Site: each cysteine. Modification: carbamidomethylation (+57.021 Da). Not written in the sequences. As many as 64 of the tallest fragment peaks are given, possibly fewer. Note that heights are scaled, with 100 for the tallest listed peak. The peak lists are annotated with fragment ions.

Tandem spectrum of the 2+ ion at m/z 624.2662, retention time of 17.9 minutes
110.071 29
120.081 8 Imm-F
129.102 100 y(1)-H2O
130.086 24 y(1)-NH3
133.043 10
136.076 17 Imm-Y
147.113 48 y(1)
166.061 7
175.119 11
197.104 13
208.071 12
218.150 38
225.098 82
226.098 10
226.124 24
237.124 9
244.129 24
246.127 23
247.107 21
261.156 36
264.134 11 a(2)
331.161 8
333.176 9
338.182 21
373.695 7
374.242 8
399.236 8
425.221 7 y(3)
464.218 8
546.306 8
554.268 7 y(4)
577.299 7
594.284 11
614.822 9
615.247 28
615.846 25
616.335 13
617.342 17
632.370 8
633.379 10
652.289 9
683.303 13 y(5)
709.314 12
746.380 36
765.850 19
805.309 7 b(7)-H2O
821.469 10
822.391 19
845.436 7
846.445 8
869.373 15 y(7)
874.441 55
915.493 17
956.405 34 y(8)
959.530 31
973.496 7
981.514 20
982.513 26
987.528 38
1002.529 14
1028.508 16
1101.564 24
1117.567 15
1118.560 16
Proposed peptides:
1) QYSGEEEFMK - very high
Theoretical neutral mass: 1246.5176 Da | Intensity explained: 23% | Backbone bonds with an ion: 6 of 9 | Protein's organism: Homo sapiens | Observed mass: 1246.518 Da

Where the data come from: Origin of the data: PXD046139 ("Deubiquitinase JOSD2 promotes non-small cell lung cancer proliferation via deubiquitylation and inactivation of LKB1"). Species: Homo sapiens. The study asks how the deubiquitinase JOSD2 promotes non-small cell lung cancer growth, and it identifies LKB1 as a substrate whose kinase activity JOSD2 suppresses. Sample conditions: material: cell lysate affinity pull-down. Digestion of the proteins employed trypsin. The mass spectrometer used was Q Exactive Plus, with HCD as the fragmentation method.